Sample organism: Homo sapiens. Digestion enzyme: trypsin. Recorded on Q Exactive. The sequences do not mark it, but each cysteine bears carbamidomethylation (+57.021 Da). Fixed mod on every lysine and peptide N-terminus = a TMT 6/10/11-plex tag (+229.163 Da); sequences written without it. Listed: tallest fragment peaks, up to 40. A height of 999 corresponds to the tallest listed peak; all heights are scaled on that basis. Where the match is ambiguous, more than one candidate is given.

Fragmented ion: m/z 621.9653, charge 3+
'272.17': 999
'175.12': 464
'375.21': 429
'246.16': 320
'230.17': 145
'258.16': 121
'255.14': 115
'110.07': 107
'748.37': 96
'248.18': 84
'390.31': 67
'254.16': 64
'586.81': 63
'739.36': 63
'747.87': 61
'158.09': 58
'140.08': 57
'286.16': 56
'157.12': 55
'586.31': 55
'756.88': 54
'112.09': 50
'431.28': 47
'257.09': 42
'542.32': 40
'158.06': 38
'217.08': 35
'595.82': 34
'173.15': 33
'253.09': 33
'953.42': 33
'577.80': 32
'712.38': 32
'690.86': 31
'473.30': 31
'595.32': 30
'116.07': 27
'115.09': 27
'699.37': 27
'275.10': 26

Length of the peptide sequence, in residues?
The peptide has 13 residues.

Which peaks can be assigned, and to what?
175.12 y1+, 272.17 y2+, 473.30 b2+, 158.09 y1-NH3+, 254.16 y2-H2O+, 255.14 y2-NH3+, 542.32 b3-H3PO4+, 586.31 b8-H3PO4++, 747.87 b11-H3PO4++, 253.09 internal HD, 110.07 H immonium, 112.09 R-NH3 immonium, 230.17 tag ion, 748.37 b11-H3PO4++ isotope

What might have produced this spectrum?
  SRS(ph)PNRFDAHDPR | 0.98